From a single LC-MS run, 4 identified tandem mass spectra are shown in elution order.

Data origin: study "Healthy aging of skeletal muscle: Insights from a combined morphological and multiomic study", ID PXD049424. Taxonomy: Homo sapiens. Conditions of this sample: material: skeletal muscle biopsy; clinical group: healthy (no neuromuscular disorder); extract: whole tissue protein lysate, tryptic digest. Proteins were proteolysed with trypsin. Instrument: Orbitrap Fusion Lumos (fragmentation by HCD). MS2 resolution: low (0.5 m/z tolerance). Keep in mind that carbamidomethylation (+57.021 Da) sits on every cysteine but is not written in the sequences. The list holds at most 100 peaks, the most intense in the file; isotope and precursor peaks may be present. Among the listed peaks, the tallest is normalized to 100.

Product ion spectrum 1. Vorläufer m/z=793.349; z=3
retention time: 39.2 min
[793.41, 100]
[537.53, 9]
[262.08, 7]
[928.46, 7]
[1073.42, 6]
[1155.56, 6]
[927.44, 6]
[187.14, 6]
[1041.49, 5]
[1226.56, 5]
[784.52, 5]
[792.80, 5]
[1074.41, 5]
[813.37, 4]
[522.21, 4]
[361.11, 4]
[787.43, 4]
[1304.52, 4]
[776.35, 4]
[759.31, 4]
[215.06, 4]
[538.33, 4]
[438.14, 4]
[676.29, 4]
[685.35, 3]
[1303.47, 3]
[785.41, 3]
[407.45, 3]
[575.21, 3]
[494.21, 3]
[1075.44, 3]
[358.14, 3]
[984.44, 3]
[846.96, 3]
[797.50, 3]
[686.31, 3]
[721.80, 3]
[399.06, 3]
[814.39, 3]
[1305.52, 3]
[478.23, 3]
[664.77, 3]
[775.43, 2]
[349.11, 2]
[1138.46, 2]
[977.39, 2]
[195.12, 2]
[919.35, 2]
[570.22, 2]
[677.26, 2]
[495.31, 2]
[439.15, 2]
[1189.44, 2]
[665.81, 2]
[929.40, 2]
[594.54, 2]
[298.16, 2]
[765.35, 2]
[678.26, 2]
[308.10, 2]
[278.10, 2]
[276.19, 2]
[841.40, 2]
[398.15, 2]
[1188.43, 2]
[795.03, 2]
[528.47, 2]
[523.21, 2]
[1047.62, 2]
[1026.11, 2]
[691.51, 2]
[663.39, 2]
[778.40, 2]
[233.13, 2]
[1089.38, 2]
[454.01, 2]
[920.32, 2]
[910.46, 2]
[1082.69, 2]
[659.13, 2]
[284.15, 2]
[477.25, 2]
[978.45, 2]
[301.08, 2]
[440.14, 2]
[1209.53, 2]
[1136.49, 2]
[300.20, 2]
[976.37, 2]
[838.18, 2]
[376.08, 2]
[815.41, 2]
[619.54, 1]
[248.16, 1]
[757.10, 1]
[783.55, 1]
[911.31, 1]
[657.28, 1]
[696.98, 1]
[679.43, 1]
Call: DVLGHYVGSMEDPYHTHCMK isolated at M+2 - confident, 99%
Protein: Nebulin (NEB, P20929)
Assigned peaks:
- 187.14: a2
- 215.06: b2
- 278.10: y2
- 300.20: a3
- 438.14: y3
- 522.21: b5
- 523.21: b5 isotope
- 575.21: y4
- 657.28: a6
- 676.29: y5
- 677.26: y5 isotope
- 685.35: b6
- 813.37: y6
- 814.39: y6 isotope
- 841.40: b8
- 928.46: b9
- 929.40: b9 isotope
- 976.37: y7
- 1073.42: y8
- 1074.41: y8 isotope
- 1188.43: y9
- 1303.47: b12

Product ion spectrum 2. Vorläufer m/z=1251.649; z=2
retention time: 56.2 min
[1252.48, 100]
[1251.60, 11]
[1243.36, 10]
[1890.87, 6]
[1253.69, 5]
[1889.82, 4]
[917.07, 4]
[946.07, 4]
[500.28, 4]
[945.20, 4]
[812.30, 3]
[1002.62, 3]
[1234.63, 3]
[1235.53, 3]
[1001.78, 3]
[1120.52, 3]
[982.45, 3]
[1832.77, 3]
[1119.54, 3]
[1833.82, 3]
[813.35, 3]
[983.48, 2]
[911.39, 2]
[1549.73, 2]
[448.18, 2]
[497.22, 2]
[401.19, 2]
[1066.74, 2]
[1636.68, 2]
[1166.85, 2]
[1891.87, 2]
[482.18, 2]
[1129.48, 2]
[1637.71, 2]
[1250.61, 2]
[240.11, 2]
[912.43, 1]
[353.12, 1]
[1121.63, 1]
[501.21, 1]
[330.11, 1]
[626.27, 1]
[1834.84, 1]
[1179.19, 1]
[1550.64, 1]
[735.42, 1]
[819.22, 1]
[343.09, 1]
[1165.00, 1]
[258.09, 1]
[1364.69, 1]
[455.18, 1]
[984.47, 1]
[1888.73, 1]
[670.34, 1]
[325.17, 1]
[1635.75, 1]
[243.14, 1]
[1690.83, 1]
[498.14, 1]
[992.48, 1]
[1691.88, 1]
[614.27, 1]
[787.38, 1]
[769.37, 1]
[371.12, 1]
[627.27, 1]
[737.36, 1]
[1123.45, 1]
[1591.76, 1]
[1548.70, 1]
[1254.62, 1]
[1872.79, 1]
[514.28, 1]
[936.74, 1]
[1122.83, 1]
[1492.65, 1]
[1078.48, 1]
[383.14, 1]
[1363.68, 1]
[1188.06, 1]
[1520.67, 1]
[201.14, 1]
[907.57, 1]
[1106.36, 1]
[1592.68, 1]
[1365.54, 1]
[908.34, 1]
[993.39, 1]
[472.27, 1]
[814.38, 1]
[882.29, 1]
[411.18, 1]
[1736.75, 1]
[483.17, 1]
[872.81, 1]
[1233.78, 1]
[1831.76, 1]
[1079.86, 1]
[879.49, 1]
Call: VASIEIGPVSGQ[+0.9840]IMHAVGEEGGHVK - probable, 90%
Protein: Titin (TTN, Q8WZ42)
Assigned peaks:
- 240.11: b3-18
- 258.09: b3
- 343.09: a4
- 353.12: b4-18
- 371.12: b4
- 383.14: y3
- 472.27: a5
- 482.18: b5-18
- 483.17: b5-18 isotope
- 497.22: y5
- 500.28: b5
- 501.21: b5 isotope
- 626.27: y6
- 670.34: b7
- 737.36: y7-18
- 812.30: y8
- 911.39: y9
- 917.07: y18^2+
- 945.20: y19^2+
- 982.45: y10
- 992.48: b11-18
- 993.39: b11-18 isotope
- 1001.78: y20^2+
- 1066.74: y21^2+
- 1119.54: y11
- 1234.63: b13-18
- 1363.68: y13
- 1492.65: y14
- 1520.67: b15
- 1549.73: y15
- 1550.64: y15 isotope
- 1591.76: b16
- 1592.68: b16 isotope
- 1636.68: y16
- 1637.71: y16 isotope
- 1690.83: b17
- 1691.88: b17 isotope
- 1832.77: y18
- 1833.82: y18 isotope
- 1872.79: y19-17
- 1889.82: y19
- 1890.87: y19 isotope

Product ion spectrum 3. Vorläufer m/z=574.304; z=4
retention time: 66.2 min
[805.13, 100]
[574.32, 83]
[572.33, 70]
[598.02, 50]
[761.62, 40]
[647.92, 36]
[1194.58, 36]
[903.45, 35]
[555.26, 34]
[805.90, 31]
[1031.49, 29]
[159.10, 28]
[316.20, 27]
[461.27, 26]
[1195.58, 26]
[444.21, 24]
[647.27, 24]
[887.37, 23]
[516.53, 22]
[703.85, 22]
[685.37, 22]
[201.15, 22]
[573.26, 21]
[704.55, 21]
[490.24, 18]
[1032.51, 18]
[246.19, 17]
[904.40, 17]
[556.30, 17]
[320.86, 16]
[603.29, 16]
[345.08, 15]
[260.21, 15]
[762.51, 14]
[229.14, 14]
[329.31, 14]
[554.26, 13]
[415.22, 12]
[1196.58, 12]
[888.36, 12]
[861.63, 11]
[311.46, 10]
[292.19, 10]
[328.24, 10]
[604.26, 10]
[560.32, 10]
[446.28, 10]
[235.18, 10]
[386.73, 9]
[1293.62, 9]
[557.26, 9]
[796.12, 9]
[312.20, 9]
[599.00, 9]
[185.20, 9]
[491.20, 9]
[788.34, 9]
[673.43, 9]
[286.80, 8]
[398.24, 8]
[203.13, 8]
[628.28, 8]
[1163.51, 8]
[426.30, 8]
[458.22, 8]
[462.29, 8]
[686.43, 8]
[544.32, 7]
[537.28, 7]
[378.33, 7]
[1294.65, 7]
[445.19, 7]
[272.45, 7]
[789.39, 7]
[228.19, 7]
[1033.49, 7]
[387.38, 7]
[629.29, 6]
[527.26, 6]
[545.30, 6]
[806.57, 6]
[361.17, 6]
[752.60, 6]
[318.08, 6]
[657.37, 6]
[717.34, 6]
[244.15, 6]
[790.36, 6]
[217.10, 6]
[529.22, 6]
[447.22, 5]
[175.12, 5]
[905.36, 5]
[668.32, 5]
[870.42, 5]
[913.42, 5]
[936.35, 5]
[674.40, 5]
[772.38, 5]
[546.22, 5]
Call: KVTDQISDIVYKDDLN[+0.9840]WLK - probable, 85%; anything else - unlikely, 15%
Protein: Nebulin (NEB, P20929)
Assigned peaks:
- 159.10: imm(W)
- 228.19: b2
- 260.21: y2
- 286.80: b5^2+
- 312.20: b3-17
- 329.31: b3
- 386.73: b7^2+
- 444.21: b4
- 445.19: b4 isotope
- 446.28: y3
- 554.26: b5-18
- 555.26: b5-17
- 556.30: b5-17 isotope
- 598.02: y9^2+
- 647.92: y10^2+
- 668.32: b6-17
- 685.37: b6
- 686.43: b6 isotope
- 704.55: y11^2+
- 761.62: y12^2+
- 805.13: y13^2+
- 870.42: b8-17
- 887.37: b8 or y7-17
- 904.40: y7
- 905.36: y7 isotope
- 1032.51: y8
- 1033.49: y8 isotope

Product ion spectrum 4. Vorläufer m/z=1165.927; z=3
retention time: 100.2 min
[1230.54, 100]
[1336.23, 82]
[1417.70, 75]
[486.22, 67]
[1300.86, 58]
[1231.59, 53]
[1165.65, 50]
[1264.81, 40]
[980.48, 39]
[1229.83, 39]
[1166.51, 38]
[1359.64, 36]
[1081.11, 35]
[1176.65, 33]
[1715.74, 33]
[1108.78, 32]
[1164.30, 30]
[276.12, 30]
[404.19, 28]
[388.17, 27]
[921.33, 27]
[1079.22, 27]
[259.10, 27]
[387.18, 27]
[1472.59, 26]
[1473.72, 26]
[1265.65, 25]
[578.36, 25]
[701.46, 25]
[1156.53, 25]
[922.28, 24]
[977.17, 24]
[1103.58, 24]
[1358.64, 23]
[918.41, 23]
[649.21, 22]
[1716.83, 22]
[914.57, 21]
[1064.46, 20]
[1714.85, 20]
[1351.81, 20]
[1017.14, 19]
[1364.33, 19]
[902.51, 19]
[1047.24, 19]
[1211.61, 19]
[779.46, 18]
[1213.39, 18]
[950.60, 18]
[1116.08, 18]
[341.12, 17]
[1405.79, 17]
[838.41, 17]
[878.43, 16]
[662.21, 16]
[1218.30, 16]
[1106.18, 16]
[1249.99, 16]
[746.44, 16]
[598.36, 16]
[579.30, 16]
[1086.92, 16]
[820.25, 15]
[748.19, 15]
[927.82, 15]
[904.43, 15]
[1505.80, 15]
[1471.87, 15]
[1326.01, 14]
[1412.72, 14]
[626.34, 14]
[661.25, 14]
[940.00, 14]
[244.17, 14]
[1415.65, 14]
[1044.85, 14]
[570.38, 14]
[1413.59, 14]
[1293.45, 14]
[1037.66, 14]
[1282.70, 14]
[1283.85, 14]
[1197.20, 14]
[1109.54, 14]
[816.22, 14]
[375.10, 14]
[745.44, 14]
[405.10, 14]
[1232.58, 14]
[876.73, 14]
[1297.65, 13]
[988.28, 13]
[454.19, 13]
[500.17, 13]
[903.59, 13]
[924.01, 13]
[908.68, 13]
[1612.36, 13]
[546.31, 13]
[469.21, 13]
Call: EEFQQYAAALQ[+0.9840]AGMEIGWLKPVIGSQYPLEK - probable, 85%; EEFQQYAAALQAGMEIGWLKPVIGSQYPLEK isolated at M+1 - unlikely, 5%
A deamidated peptide is hard to tell from a heavier isotope of the unmodified one.
Protein: Quinone oxidoreductase (CRYZ, Q08257)
Assigned peaks (best match):
- 259.10: b2 or y2-17
- 276.12: y2
- 388.17: b3-18
- 469.21: y4-17
- 486.22: y4
- 649.21: y5
- 662.21: b5
- 904.43: y8-17
- 914.57: y16^2+
- 921.33: y8
- 988.28: y27^3+
- 1044.85: y18^2+
- 1108.78: y20^2+
- 1229.83: y22^2+
- 1230.54: y11
- 1264.81: y23^2+
- 1300.86: y24^2+
- 1336.23: y25^2+
- 1358.64: y12
- 1417.70: y26^2+
- 1471.87: y13
- 1505.80: b27^2+
- 1714.85: y15